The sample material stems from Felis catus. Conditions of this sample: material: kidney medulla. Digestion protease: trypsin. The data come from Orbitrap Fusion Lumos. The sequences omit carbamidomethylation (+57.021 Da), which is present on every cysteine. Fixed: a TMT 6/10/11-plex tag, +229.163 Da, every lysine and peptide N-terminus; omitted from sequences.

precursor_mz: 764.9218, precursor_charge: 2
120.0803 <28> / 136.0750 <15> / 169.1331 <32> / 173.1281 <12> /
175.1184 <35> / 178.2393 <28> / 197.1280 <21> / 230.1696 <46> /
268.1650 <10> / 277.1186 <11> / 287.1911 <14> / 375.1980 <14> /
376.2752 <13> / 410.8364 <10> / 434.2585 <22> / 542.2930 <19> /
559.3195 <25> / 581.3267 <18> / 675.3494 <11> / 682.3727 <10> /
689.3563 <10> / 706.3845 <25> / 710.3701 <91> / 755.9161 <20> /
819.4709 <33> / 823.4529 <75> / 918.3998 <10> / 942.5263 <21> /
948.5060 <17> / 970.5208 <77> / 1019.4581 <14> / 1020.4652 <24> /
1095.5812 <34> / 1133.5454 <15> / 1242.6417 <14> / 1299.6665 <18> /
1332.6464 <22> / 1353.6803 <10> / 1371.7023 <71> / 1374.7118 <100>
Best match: GFFELFPSLSR
Posterior probability: 99%
Other possibilities: none found
PTMs: only the fixed ones | Calculated monoisotopic mass: 1527.8289 Da | Precursor mass error: +0.1 ppm | Backbone bonds with an ion: 7 of 10 | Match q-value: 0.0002 | From protein: Aspartyl aminopeptidase (DNPEP, A0ABI7XXC0) | Residues: 478-488 | Taxon: Felis catus | Neutral mass: 1527.829 Da
Annotation: [(120.0803, "Imm-F"), (175.1184, "y1"), (230.1696, "tag ion"), (277.1186, "FE internal"), (287.1911, "b1"), (434.2585, "b2"), (542.2930, "y5-NH3"), (559.3195, "y5"), (581.3267, "b3"), (682.3727, "a4"), (689.3563, "y6-NH3"), (706.3845, "y6"), (710.3701, "b4"), (755.9161, "precursor-H2O 2+"), (819.4709, "y7"), (823.4529, "b5"), (942.5263, "a6"), (948.5060, "y8"), (970.5208, "b6"), (1095.5812, "y9"), (1242.6417, "y10")]